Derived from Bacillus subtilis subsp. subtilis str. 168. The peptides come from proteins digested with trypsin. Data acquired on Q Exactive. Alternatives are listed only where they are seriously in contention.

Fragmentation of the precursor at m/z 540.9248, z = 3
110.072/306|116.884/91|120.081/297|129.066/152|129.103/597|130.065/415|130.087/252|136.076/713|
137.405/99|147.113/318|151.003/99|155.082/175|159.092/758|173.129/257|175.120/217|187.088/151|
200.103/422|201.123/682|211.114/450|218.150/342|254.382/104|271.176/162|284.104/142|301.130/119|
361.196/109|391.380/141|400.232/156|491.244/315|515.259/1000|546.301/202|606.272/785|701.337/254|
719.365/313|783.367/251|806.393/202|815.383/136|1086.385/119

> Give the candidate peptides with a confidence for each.
RSGVDWNSLDGSEAK 99%

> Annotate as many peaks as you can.
129.103  y1-H2O
130.087  y1-NH3
147.113  y1
159.092  immonium W
201.123  y2-NH3
218.150  y2
301.130  int WN
400.232  b4
491.244  y5
515.259  b5
606.272  y6
701.337  b6
719.365  y7
806.393  y8
815.383  b7

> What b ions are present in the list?
b4, b5, b6 and b7.